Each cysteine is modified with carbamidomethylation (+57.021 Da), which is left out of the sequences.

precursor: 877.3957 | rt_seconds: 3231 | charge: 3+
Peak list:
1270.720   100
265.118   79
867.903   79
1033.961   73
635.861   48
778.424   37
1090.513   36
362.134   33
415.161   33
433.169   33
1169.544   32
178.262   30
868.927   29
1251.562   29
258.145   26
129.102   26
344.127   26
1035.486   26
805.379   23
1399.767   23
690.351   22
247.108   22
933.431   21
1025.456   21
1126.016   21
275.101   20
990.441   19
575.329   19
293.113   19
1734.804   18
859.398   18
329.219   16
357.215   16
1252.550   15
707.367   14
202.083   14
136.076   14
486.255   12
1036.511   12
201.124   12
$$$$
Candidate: EYSALSNMPEEKSEMVDDNWKK
Match probability: 99%
Mods: none; Precursor error: -0.9 ppm; Intensity explained: 63%; Cleavages seen: 12 of 21; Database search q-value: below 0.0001; Order not fixed by the main ion series: E1-Y2, P9-K12, S13-E14, M15-V16, N19-K22
Explained peaks: 129.102 y1-H2O, 136.076 imm(Y), 201.124 internal LS, 202.083 internal SN, 258.145 internal EK, 265.118 a2, 275.101 b2-H2O, 293.113 b2, 362.134 b3-H2O, 433.169 b4-H2O, 575.329 y4, 690.351 y5, 805.379 y6, 859.398 y14-NH3^2, 867.903 y14^2, 933.431 y15^2, 990.441 y16^2, 1025.456 y17-NH3^2, 1033.961 y17^2, 1035.486 y8, 1090.513 y18^2, 1126.016 y19^2, 1169.544 y20^2, 1251.562 y10, 1734.804 y14

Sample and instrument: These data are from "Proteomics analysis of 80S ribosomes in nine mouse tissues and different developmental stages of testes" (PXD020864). The sample is from Mus musculus. Recorded for this sample: material: kidney; time: adult; extract: 80S ribosome (monosome) proteins. Digestion protease: trypsin. Data were collected with HCD fragmentation on Orbitrap Fusion Lumos.